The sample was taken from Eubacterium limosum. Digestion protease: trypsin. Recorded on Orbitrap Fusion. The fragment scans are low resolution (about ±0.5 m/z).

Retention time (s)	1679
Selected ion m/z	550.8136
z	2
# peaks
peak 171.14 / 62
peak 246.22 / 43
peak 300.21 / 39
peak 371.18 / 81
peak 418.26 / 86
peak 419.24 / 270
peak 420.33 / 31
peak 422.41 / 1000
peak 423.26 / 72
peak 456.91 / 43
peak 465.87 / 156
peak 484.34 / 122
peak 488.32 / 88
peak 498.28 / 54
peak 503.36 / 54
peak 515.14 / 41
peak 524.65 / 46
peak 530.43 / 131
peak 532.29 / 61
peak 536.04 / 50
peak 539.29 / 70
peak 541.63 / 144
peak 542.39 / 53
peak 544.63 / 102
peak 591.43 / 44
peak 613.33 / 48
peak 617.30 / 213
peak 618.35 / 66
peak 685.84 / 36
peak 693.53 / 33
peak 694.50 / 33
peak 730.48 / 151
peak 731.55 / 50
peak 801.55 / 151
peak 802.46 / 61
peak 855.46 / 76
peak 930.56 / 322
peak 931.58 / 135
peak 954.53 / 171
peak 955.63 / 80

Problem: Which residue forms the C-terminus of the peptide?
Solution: The residue is lysine (K).

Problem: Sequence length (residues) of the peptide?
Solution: A total of 10 residues.

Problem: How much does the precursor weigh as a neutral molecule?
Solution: The m/z less the proton mass (1.00728), all multiplied by 2, is 1099.613 Da.

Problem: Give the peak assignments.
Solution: 246.22: y2 +VK; 488.32: y4 +EI; 617.30: y5 +E; 730.48: y6 +L; 801.55: y7 +A; 930.56: y8 +E; 465.87: y8^2; 171.14: b2 +AV; 300.21: b3 +E; 371.18: b4 +A; 484.34: b5 +L; 613.33: b6 +E; 855.46: b8 +EI; 954.53: b9 +V; 541.63: parent-18^2; 618.35: y5 isotope; 731.55: y6 isotope; 802.46: y7 isotope; 931.58: y8 isotope; 955.63: b9 isotope

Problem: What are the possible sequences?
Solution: AVEALEEIVK [99%]

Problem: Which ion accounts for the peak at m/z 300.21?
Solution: The peak at m/z 300.21 comes from b3, that is, the first 3 residues (AVE), charge 1+.

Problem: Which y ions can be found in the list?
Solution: y2, y4, y5, y6, y7 and y8.

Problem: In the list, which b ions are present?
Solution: b2, b3, b4, b5, b6, b8 and b9.

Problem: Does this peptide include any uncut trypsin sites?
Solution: The peptide contains none.